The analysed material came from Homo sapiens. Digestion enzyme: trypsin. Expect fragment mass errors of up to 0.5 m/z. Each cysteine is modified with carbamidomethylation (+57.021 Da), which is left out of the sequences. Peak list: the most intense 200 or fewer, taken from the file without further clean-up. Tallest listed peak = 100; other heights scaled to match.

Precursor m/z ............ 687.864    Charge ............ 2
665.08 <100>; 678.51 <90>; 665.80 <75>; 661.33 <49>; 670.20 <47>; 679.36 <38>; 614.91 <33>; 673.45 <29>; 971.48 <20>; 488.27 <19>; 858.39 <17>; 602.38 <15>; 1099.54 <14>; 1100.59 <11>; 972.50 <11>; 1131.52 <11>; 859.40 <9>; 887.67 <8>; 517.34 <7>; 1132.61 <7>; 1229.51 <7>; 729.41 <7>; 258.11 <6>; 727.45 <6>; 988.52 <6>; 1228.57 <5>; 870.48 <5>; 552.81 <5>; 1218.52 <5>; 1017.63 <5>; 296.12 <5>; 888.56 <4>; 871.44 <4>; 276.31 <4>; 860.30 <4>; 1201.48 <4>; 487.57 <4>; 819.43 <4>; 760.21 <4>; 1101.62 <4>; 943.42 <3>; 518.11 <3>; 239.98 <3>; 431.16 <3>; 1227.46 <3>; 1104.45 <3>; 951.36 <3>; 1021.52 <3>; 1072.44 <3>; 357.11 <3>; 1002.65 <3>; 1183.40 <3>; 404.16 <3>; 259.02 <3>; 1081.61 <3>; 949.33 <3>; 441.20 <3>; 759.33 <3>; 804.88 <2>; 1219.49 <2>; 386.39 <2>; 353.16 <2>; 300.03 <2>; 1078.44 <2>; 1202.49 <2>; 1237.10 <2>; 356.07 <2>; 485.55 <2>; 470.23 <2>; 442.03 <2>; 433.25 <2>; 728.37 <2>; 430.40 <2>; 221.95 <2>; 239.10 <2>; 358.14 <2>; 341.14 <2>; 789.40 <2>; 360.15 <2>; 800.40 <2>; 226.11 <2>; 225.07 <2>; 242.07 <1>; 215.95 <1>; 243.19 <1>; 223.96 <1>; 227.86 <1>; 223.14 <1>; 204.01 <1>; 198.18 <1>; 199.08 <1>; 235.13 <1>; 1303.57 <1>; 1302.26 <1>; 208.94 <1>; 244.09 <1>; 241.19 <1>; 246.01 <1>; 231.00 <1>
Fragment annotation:
- 404.16: y3 +KEK
- 517.34: y4 +L
- 1002.65: y8
- 1131.52: y9 +E
- 488.27: b4
- 729.41: b6 +QI
- 858.39: b7 +E
- 971.48: b8 +L
- 1099.54: b9 +K
- 1228.57: b10 +E
- 614.91: b10++
- 258.11: y2-H2O
- 870.48: y7-NH3
- 356.07: b3-NH3
- 470.23: b4-H2O
- 1081.61: b9-H2O
- 678.51: parent-H2O++
- 859.40: b7 M+1
- 972.50: b8 M+1
- 1100.59: b9 M+1
- 1132.61: y9 M+1
Best candidate: RSEDQIELKEK (prob. 99%)
Elemental formula: C57H99N17O22
Monoisotopic mass: 1373.7151 Da
Intensity explained: 35%
Bonds covered: 8 of 10
Neutral mass: 1373.713 Da
Residues the ladder does not order: R1-S2, Q5-I6